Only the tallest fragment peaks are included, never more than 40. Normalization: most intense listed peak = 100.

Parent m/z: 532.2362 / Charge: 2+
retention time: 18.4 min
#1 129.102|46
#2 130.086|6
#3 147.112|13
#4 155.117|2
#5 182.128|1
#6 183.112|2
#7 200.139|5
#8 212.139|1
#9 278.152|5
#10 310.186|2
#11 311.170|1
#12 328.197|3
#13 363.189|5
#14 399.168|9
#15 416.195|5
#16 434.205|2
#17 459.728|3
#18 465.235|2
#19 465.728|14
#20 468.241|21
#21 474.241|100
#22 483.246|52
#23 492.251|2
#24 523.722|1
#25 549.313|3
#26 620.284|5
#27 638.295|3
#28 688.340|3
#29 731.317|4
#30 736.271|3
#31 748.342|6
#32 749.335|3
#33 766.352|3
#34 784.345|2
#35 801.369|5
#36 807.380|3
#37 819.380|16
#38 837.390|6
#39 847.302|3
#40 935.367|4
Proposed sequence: KAQGFS(+79.97)SMK
Certainty: 55%
Other possibilities: KAQGFSS(+79.97)MK (40%)
Ions assigned, taking the likeliest candidate: y1-H2O 129.102, y1-NH3 130.086, y1 147.112, b2-H2O 182.128, b2-NH3 183.112, b2 200.139, y2 278.152, b3-H2O 310.186, b3-NH3 311.170, b3 328.197, y4-H3PO4 434.205, parent-H3PO4++ 483.246, parent-NH3++ 523.722, y6-H3PO4 638.295, b7-H3PO4 688.340, y6 736.271, y7-H3PO4 766.352, b8-H3PO4 819.380, y8-H3PO4 837.390, y7-NH3 847.302, y8 935.367

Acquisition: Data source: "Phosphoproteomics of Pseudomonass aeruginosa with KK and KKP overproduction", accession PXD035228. The material is from Pseudomonas aeruginosa PAO1. Recorded for this sample: strain: PAO1; genotype: overexpression of pfkA-pfkB-pfpC (KKP) from pHERD20T; treatment: L-arabinose induction; medium: LB with ampicillin. Enzyme used for proteolysis: trypsin. Acquired on Q Exactive HF with HCD.